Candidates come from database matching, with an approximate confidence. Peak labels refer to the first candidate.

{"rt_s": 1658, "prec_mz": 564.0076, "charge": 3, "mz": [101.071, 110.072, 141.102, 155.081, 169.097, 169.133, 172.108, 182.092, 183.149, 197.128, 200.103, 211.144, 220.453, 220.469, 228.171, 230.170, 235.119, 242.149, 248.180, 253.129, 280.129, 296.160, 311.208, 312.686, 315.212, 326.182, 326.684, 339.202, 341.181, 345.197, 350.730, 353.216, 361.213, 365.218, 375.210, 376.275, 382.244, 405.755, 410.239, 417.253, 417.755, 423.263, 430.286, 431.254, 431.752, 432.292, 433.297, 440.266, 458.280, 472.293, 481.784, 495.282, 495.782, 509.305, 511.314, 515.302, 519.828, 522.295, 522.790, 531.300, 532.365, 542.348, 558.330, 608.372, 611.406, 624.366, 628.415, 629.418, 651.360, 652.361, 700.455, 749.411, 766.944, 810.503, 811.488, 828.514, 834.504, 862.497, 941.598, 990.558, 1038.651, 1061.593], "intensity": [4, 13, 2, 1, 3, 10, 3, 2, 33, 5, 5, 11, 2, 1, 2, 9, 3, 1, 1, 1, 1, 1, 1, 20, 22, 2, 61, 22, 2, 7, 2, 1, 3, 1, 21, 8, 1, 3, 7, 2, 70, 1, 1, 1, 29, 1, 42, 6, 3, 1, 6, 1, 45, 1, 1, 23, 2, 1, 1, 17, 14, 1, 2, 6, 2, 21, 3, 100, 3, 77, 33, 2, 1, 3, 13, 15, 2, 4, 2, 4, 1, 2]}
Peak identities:
ion	m/z
y1	376.275
y2	433.297
y3	532.365
y4	629.418
y4++	315.212
y5	700.455
y5++	350.730
y6	828.514
y7	941.598
y8	1038.651
y8++	519.828
b1	345.197
b2	458.280
b3	515.302
b4	652.361
b4++	326.684
b5	749.411
b5++	375.210
b6	862.497
b6++	431.752
b7	990.558
b7++	495.782
b8	1061.593
b8++	531.300
y4-H2O	611.406
y6-NH3	811.488
y8-NH3++	511.314
b2-H2O	440.266
b8-H2O++	522.295
b8-NH3++	522.790
a2	430.286
a4	624.366
a6	834.504
p-NH3+++	558.330
internal-AP-CO	141.102
internal-AP	169.097
internal-PV-CO	169.133
internal-QA-CO	172.108
internal-PI-CO	183.149
internal-PV	197.128
internal-QA	200.103
internal-PI	211.144
internal-HP	235.119
internal-IQ	242.149
internal-PIQ	339.202
internal-PIQA	410.239
Q immonium	101.071
H immonium	110.072
whole tag	230.170
Rank 1: (+229.16)-DLGHPIQAPVGK(+229.16)
Posterior probability: 99%
Modifications: a TMT 6/10/11-plex tag on the N-terminus and a TMT 6/10/11-plex tag on K12
Elemental formula: C71[13C]8H130N18[15N]2O20
Explained intensity: 82%
Backbone bonds with an ion: 11 of 11
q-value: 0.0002
Taxon: Oceanidesulfovibrio marinus
Neutral mass: 1689.001 Da

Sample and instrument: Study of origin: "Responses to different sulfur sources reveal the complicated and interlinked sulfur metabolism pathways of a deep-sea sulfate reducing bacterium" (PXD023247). The sample under study is from Oceanidesulfovibrio marinus. The sample: run type: fraction series; strain: CS1; material: cells. Peptides were produced with trypsin as the protease. Acquisition details: instrument Q Exactive Plus, fragmentation HCD.